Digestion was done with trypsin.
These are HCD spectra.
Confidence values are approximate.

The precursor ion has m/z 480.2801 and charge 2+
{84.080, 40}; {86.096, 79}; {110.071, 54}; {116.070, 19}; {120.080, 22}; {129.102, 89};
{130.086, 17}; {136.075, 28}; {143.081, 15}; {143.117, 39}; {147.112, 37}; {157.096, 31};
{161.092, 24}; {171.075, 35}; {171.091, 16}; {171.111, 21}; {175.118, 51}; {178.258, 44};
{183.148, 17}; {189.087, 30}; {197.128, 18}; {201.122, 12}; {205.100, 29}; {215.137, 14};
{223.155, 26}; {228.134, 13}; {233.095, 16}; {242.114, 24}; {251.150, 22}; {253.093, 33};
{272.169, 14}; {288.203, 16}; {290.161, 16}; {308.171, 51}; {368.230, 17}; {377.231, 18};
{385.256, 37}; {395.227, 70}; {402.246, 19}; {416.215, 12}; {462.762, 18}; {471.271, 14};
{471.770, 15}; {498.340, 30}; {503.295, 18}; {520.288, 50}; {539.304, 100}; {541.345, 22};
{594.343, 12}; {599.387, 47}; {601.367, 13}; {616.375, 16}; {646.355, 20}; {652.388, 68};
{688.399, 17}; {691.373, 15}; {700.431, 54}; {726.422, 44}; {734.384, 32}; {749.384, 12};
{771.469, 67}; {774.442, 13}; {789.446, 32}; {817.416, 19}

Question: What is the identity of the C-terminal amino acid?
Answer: The residue is arginine (R).

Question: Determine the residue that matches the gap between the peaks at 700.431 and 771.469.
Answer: A residue mass of 71.037, that of alanine (A), matches the observed gap of 71.038.

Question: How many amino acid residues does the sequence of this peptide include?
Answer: Its length is 9 residues.

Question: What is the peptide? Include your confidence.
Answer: STATTLPLR (confidence 99%)

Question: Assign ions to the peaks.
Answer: 86.10 imm. L/I | 161.09 a(2) | 171.08 b(2)-H2O | 175.12 y(1) | 189.09 b(2) | 242.11 b(3)-H2O | 288.20 y(2) | 368.23 y(3)-NH3 | 377.23 y(7)-H2O++ | 385.26 y(3) | 471.27 prec-H2O++ | 471.77 prec-NH3++ | 498.34 y(4) | 599.39 y(5) | 700.43 y(6) | 771.47 y(7)

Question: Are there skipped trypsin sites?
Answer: No, none.

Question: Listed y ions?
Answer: y1, y2, y3, y4, y5, y6 and y7.

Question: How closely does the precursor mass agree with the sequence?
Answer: Since the calculated m/z is 480.2796, the error works out to +0.9 ppm.

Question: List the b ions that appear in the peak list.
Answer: b2.